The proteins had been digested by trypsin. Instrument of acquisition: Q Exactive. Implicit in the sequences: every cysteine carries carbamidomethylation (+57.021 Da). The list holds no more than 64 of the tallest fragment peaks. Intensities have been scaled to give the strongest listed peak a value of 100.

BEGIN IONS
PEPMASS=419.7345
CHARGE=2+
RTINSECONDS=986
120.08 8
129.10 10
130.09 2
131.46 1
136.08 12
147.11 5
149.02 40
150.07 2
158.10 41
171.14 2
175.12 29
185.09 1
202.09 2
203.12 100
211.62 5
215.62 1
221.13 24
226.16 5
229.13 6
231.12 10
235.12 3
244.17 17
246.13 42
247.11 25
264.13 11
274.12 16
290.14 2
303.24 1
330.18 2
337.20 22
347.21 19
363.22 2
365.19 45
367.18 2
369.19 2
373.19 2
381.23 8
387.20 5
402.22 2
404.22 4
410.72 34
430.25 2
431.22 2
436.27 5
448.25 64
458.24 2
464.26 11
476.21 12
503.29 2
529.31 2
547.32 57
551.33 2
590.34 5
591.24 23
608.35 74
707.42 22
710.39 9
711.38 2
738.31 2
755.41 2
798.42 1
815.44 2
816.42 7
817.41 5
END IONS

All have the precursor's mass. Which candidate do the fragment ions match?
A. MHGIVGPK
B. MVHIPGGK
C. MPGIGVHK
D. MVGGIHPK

D, which is MVGGIHPK.

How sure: 0.99
Peaks accounted for:
  203.12 a2
  608.35 y6
  365.19 int(GGIH)
  707.42 y7
  244.17 y2
  129.10 y1-H2O
  231.12 b2
  381.23 y3
  226.16 y2-H2O
  147.11 y1
  363.22 y3-H2O
  551.33 y5
  130.09 y1-NH3